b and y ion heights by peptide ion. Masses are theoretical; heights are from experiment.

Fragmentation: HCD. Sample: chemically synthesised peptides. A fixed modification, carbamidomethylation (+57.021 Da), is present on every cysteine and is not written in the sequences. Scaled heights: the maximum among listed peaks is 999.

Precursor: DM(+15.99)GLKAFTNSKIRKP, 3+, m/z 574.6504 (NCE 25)
116.071 400 y1
263.070 200 b2
320.091 120 b3
364.742 200 y6^2
400.267 40 y3
421.764 80 y7^2
433.175 80 b4
472.288 120 y8^2
513.351 400 y4
545.822 80 y9^2
581.341 280 y10^2
641.446 120 y5
645.388 440 y11^2
701.930 80 y12^2
728.478 80 y6
730.441 999 y13^2
779.376 80 b7
803.940 320 b14^2

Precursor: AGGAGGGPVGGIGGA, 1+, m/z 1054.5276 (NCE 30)
204.098 80 y3
314.146 60 b5
317.182 30 y4
371.167 100 b6
374.203 50 y5
428.189 350 b7
431.225 300 y6
530.293 50 y7
624.310 959 b9
627.346 999 y8
681.331 350 b10
684.367 500 y9
738.353 609 b11
741.389 120 y10
798.410 210 y11
851.437 669 b12
869.448 60 y12
908.458 190 b13
926.469 80 y13
965.480 130 b14
983.490 50 y14

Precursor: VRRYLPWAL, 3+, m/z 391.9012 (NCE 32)
132.102 970 y1
203.139 143 y2
206.643 143 b3^2
256.177 29 b2
288.174 200 b4^2
344.716 485 b5^2
393.243 799 b6^2
412.278 57 b3
486.282 999 b7^2
521.801 200 b8^2
688.425 86 b5
785.478 143 b6
971.557 143 b7

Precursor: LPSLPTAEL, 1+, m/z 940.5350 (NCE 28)
211.144 40 b2
298.176 180 b3
332.182 30 y3
411.260 130 b4
433.229 20 y4
508.313 20 b5
530.282 999 y5
609.361 60 b6
643.366 110 y6
680.398 110 b7
809.440 140 b8
827.451 110 y8

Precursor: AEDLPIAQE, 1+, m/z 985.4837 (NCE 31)
201.087 140 b2
276.119 140 y2
316.114 859 b3
347.156 250 y3
429.198 200 b4
526.251 420 b5
557.293 999 y5
710.372 80 b7

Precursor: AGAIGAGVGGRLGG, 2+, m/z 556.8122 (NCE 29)
129.066 40 b2
200.103 400 b3
246.145 20 y3
313.187 130 b4
370.208 80 b5
372.212 10 y9^2
400.722 10 y10^2
402.246 10 y4
434.243 20 b11^2
441.246 80 b6
457.264 100 y11^2
459.267 90 y5
492.783 20 y12^2
498.267 40 b7
516.289 539 y6
597.336 50 b8
615.357 140 y7
672.379 569 y8
743.416 240 y9
800.437 999 y10
867.480 10 b11
913.521 50 y11

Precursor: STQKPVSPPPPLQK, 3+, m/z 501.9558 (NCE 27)
147.113 30 y1
189.087 120 b2
275.171 20 y2
291.684 40 y5^2
317.146 20 b3
321.184 10 b6^2
340.211 190 y6^2
364.701 40 b7^2
388.737 999 y7^2
413.227 150 b8^2
432.253 30 y8^2
445.241 20 b4
461.753 30 b9^2
485.308 90 y4
530.313 20 y10^2
542.293 20 b5
582.361 549 y5
594.361 60 y11^2
641.362 100 b6
658.390 40 y12^2
679.414 669 y6
728.394 330 b7
776.466 210 y7
863.499 30 y8
1059.620 30 y10

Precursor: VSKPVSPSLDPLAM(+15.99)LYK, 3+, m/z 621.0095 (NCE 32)
147.113 110 y1
187.108 110 b2
310.176 110 y2
315.203 40 b3
348.208 80 b7^2
391.724 50 b8^2
412.255 110 b4
423.260 80 y3
426.238 949 y7^2
448.266 20 b9^2
483.752 50 y8^2
505.779 40 b10^2
511.324 60 b5
570.296 100 y4
598.356 220 b6
632.336 50 y11^2
641.333 490 y5
754.417 260 y6
773.913 20 y14^2
782.441 250 b8
837.960 20 y15^2
851.470 999 y7
881.476 20 y16^2
895.525 40 b9
966.496 230 y8
1010.552 210 b10
1079.581 50 y9
1166.613 30 y10
1263.665 20 y11
1350.697 10 y12

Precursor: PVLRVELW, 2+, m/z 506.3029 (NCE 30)
197.128 370 b2
205.097 969 y1
233.660 20 b4^2
283.195 20 b5^2
310.213 30 b3
318.181 270 y2
347.716 519 b6^2
404.258 260 b7^2
466.314 100 b4
565.382 50 b5
694.425 899 b6
702.393 110 y5
807.509 939 b7
815.477 999 y6
914.546 400 y7

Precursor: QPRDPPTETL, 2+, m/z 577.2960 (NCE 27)
132.102 280 y1
233.150 999 y2
461.225 160 b8^2
497.247 230 b4
511.749 280 b9^2
594.299 120 b5
657.345 539 y6
792.400 180 b7
921.442 819 b8
1022.490 120 b9

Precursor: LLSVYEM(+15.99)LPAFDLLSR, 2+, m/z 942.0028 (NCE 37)
175.119 140 y1
227.175 430 b2
262.151 110 y2
314.207 270 b3
375.235 70 y3
413.276 20 b4
459.756 30 y8^2
488.319 569 y4
603.346 90 y5
750.414 60 y6
821.452 60 y7
918.504 999 y8
1031.588 200 y9
1178.624 40 y10
1307.666 40 y11
1470.730 40 y12

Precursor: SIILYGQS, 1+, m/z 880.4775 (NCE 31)
201.123 440 b2
234.108 90 y2
291.130 80 y3
314.207 999 b3
427.292 320 b4
454.193 120 y4
567.277 40 y5
590.355 50 b5